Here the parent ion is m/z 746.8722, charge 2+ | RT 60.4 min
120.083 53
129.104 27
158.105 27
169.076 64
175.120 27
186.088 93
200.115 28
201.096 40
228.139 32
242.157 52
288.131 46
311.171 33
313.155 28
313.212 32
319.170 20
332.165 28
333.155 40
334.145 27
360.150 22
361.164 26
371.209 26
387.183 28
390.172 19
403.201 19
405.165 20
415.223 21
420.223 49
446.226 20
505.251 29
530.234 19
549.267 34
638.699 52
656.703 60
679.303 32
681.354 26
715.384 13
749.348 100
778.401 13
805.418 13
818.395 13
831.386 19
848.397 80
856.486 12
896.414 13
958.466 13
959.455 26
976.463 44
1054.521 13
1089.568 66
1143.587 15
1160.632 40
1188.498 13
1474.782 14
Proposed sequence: ANFALQVAEETSGR, high, 99%
Calculated monoisotopic mass: 1491.7318 Da; Cleavages seen: 10 of 13; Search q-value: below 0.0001; Protein's organism: Corynebacterium glutamicum; Neutral mass: 1491.730 Da; Residues the ladder does not order: A1-N2, A8-E9, S12-G13
Marked peaks: y1 175.12 | y3 319.17 | y4 420.22 | y5 549.27 | y7 749.35 | y8 848.40 | y9 976.46 | y10 1089.57 | b2 186.09 | b3 333.16 | y4-NH3 403.20 | y8-NH3 831.39 | y9-H2O 958.47 | y9-NH3 959.46 | y11-NH3 1143.59 | immonium F 120.08

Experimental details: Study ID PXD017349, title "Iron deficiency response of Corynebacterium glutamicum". Sample source (organism): Corynebacterium glutamicum ATCC 13032. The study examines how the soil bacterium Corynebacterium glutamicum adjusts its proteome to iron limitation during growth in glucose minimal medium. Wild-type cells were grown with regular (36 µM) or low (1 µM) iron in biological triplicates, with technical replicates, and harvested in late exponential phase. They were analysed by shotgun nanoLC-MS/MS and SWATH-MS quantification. Experimental condition: strain: ATCC 13032; genotype: wild type; material: cells; medium: glucose minimal medium; time: late exponential phase; treatment: regular iron; dose: 36 µM iron. Peptides were generated by digestion with trypsin. The data come from TripleTOF 6600.